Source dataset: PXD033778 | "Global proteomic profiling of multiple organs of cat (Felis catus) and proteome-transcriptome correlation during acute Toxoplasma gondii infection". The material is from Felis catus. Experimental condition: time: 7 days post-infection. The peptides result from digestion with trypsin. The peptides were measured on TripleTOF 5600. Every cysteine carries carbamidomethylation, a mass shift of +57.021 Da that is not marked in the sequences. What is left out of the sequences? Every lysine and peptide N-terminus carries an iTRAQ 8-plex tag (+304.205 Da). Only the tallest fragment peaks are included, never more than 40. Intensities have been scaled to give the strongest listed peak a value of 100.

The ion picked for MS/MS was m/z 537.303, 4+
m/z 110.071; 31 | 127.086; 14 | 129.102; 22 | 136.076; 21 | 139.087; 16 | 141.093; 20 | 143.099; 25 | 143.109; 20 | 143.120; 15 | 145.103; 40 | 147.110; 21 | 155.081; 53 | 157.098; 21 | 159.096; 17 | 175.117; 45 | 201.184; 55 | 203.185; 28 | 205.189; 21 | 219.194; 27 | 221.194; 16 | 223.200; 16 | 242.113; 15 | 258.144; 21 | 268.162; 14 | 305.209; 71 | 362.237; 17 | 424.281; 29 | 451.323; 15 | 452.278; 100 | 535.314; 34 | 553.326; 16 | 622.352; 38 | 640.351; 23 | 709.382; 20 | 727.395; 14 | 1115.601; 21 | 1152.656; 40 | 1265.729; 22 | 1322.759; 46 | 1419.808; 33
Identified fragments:
175.117  y1 +R
1152.656  y7
1265.729  y8 +L
1322.759  y9 +G
1419.808  y10 +P
452.278  b1 +F
553.326  b2 +T
640.351  b3 +S
727.395  b4 +S
535.314  b2-H2O
622.352  b3-H2O
709.382  b4-H2O
424.281  a1
127.086  PG-CO internal
155.081  PG internal
242.113  SPG internal
258.144  GLS internal
268.162  PGL internal
305.209  tag ion
Suggested sequence: FTSSPGLSTEDLKR [0.99]
PTMs: only the fixed ones
Elemental formula: C80[13C]14H156N24[15N]2O30
Theoretical neutral mass: 2145.1891 Da
Cleavages seen: 8 of 13
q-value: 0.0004
Protein match: Calcium/calmodulin dependent serine protein kinase (CASK, A0ABI7VTE8)
Protein positions: 48-61
Taxon: Felis catus
Order not fixed by the main ion series: S8-K13